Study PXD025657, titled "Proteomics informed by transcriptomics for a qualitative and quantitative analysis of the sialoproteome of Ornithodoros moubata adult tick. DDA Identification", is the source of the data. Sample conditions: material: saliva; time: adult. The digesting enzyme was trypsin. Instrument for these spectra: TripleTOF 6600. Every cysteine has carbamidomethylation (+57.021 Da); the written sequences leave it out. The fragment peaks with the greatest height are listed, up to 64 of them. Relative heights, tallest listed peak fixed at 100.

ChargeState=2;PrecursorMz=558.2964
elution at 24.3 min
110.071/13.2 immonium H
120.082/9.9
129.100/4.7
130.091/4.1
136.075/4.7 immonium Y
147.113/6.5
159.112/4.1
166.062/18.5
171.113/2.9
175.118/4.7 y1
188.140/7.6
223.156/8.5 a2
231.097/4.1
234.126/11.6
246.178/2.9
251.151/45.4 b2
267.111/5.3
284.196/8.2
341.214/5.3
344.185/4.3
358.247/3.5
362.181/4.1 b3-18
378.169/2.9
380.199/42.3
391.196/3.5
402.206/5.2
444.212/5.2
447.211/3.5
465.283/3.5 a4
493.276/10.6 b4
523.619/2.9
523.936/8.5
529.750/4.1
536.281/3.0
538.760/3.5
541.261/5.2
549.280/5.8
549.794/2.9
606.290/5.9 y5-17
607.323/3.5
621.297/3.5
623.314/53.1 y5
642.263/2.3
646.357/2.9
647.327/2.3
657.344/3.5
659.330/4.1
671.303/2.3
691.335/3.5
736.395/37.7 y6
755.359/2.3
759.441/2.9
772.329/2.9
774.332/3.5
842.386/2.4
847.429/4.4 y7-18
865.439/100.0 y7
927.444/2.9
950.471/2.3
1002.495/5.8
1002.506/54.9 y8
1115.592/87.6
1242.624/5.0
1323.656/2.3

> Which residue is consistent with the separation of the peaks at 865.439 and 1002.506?
It works out to 137.067, which fits histidine (H) (residue mass 137.059).

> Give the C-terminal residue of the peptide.
Arginine, R.

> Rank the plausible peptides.
IHELPTSYR, very high, 99%

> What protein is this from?
Uncharacterized protein (A0A1Z5KZA0), residues 30 to 38.

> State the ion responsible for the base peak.
It is y7 at m/z 865.439: the last 7 residues (ELPTSYR), charge 1+.